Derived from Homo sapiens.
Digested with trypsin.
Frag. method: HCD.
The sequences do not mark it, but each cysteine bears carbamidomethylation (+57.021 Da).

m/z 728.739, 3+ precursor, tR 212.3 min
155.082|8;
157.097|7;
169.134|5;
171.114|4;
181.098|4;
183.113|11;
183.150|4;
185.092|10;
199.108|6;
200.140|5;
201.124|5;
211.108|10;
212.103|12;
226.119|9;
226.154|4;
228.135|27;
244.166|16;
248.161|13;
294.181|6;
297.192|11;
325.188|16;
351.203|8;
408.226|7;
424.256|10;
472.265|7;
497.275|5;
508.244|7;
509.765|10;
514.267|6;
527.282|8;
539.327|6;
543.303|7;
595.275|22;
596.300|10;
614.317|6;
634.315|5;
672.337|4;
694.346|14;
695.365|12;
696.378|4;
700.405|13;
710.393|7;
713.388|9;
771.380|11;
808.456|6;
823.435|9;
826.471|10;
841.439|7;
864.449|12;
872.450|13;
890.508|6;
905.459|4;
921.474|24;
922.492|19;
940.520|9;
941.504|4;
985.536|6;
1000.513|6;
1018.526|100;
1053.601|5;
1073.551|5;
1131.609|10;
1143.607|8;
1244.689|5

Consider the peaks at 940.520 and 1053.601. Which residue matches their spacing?
The distance between the peaks is 113.081, which fits the residue mass of leucine or isoleucine (L/I), 113.084.

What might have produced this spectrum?
LNPTLSQSVILPGGLVSMETK
Conf.: 0.99
Runners-up: none found

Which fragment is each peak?
248.161 y2, 508.244 y4, 595.275 y5, 694.346 y6, 864.449 y8, 921.474 y9, 1018.526 y10, 509.765 y10++, 1131.609 y11, 1244.689 y12, 228.135 b2, 325.188 b3, 539.327 b5, 841.439 b8, 940.520 b9, 1053.601 b10, 1000.513 y10-H2O, 211.108 b2-NH3, 408.226 b4-H2O, 922.492 b9-H2O, 200.140 a2, 297.192 a3, 155.082 internal PG, 171.114 internal GL, 181.098 internal PT-H2O, 183.113 internal LS-H2O, 199.108 internal PT, 201.124 internal LS, 212.103 internal NP, 424.256 internal PGGLV, 527.282 internal PTLSQ, 614.317 internal PTLSQS